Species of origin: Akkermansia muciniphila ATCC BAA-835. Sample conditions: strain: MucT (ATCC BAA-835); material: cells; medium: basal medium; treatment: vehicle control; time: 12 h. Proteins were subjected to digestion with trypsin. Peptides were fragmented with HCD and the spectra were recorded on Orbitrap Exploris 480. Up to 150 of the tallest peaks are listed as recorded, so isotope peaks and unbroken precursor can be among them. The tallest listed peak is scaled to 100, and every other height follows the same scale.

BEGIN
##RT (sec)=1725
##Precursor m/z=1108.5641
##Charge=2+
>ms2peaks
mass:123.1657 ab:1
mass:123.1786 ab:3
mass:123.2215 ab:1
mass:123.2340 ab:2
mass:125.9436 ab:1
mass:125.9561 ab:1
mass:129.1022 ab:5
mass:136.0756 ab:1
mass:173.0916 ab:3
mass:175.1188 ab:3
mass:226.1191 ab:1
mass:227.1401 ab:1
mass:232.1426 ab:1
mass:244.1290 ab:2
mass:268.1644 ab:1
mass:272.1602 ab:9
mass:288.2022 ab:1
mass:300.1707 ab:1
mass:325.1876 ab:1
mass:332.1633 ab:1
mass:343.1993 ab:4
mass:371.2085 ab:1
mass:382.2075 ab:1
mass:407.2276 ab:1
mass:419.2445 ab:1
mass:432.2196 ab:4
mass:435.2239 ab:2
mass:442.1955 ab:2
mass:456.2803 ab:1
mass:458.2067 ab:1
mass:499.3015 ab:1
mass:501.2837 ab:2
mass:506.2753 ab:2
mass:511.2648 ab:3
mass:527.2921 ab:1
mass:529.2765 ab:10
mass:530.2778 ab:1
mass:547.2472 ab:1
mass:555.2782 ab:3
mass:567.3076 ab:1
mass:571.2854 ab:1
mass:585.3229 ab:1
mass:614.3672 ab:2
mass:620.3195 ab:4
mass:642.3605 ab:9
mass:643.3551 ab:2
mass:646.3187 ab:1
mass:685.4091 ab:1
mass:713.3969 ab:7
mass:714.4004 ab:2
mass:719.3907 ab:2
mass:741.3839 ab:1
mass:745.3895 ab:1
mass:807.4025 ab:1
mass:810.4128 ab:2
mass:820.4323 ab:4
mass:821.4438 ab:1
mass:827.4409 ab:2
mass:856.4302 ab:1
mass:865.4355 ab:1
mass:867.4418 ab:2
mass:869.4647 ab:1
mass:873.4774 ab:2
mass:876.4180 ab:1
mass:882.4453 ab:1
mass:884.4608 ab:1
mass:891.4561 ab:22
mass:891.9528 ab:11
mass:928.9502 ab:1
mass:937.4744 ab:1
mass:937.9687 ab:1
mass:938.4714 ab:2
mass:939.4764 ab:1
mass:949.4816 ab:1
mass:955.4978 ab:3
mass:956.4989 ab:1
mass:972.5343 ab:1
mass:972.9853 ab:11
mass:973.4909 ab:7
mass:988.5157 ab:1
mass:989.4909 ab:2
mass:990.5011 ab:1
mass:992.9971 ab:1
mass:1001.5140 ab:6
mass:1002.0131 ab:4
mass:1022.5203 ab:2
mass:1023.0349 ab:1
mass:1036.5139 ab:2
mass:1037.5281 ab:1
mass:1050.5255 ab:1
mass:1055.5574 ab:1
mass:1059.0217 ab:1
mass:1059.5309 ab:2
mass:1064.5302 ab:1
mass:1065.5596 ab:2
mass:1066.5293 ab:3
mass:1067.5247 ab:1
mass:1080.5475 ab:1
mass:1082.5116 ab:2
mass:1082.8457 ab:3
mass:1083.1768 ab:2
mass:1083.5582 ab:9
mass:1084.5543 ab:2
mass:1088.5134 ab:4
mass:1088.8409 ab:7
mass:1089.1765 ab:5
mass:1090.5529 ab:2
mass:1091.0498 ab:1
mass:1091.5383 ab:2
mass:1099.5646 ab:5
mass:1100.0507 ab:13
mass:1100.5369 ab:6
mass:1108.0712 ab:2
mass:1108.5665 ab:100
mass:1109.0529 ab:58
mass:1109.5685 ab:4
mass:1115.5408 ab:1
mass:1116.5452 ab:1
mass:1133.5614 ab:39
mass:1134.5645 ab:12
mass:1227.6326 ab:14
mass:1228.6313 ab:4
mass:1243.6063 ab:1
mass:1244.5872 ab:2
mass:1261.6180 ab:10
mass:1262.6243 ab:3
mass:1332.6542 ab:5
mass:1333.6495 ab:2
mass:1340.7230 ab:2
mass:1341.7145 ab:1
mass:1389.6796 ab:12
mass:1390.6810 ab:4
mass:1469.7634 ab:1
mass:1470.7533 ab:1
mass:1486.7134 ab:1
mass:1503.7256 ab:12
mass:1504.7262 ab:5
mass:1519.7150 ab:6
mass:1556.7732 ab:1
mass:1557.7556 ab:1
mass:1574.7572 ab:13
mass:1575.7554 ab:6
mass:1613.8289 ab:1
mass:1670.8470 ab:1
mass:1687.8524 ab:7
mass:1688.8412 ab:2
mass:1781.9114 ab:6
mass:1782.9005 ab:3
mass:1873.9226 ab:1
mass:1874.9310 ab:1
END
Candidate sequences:
- VDKWLANGAQPSETVNSMIR: 0.99
Modifications: none
Calculated monoisotopic mass: 2215.1056 Da
Error: +3.7 ppm
Matched intensity: 58%
Backbone bonds with an ion: 19 of 19
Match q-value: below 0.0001
Taxon: Akkermansia muciniphila
Neutral mass: 2215.114 Da
Residues the ladder does not order: none
Annotated peaks:
mz,ion
175.1188,y(1)
226.1191,internal QP
244.1290,internal DK
288.2022,y(2)
300.1707,internal WL
325.1876,b(3)-18
332.1633,internal SMI
343.1993,b(3)
371.2085,internal WLA
419.2445,y(3)
442.1955,internal QPSE
499.3015,internal KWLA
501.2837,a(4)
506.2753,y(4)
511.2648,b(4)-18
529.2765,b(4)
530.2778,b(4) isotope
614.3672,a(5)
620.3195,y(5)
642.3605,b(5)
713.3969,b(6)
714.4004,b(6) isotope
719.3907,y(6)
810.4128,b(7)-17
820.4323,y(7)
827.4409,b(7)
867.4418,b(8)-17
884.4608,b(8)
928.9502,y(17)-17^2
937.4744,y(17)^2
937.9687,y(17)^2 isotope
938.4714,b(9)-17
939.4764,b(9)-17 isotope
949.4816,y(8)
955.4978,b(9)
956.4989,b(9) isotope
992.9971,y(18)-17^2
1001.5140,y(18)^2
1002.0131,y(18)^2 isotope
1036.5139,y(9)
1055.5574,a(10)
1059.0217,y(19)^2
1059.5309,y(19)^2 isotope
1065.5596,b(10)-18
1066.5293,b(10)-17
1067.5247,b(10)-17 isotope
1083.5582,b(10)
1084.5543,b(10) isotope
1099.5646,precursor-18^2
1100.0507,precursor-17^2
1108.5665,precursor^2
1115.5408,y(10)-18
1116.5452,y(10)-17
1133.5614,y(10)
1134.5645,y(10) isotope
1243.6063,y(11)-18
1244.5872,y(11)-17
1261.6180,y(11)
1262.6243,y(11) isotope
1332.6542,y(12)
1333.6495,y(12) isotope
1389.6796,y(13)
1390.6810,y(13) isotope
1503.7256,y(14)
1504.7262,y(14) isotope
1574.7572,y(15)
1575.7554,y(15) isotope
1687.8524,y(16)
1873.9226,y(17)
1874.9310,y(17) isotope